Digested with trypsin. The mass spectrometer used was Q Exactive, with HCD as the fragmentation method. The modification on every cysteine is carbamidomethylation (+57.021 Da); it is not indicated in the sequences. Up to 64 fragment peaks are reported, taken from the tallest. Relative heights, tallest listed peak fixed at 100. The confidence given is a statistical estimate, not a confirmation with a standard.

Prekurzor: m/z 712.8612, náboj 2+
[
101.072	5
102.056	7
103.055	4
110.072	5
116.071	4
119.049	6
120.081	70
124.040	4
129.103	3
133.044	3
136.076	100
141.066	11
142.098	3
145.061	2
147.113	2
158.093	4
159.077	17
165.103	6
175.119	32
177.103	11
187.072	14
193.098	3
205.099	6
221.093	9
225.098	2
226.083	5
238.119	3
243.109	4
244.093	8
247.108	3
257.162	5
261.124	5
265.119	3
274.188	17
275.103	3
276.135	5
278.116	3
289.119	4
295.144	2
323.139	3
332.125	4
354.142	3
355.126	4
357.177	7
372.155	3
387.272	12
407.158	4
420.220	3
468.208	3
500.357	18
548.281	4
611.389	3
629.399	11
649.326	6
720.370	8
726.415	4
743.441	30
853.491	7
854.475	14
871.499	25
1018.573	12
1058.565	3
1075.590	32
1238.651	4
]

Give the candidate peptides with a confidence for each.
1) GEYGFQNELIVR (firm)

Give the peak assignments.
101.07 imm(Q) | 102.06 imm(E) | 120.08 imm(F) | 136.08 imm(Y) | 158.09 y1-NH3 | 159.08 a2 | 175.12 y1 | 177.10 internal GF-CO | 187.07 b2 | 193.10 internal YG-CO | 205.10 internal GF | 221.09 internal YG | 226.08 internal NE-H2O | 243.11 internal QN | 244.09 internal NE | 257.16 y2-NH3 | 274.19 y2 | 276.14 internal FQ | 332.13 b3-H2O | 354.14 internal QNE-H2O | 357.18 internal NEL | 372.16 internal QNE | 387.27 y3 | 407.16 b4 | 500.36 y4 | 611.39 y5-H2O | 629.40 y5 | 726.42 y6-NH3 | 743.44 y6 | 853.49 y7-H2O | 854.48 y7-NH3 | 871.50 y7 | 1018.57 y8 | 1058.57 y9-NH3 | 1075.59 y9 | 1238.65 y10

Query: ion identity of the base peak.
It is imm(Y) at m/z 136.076: the immonium ion of tyrosine.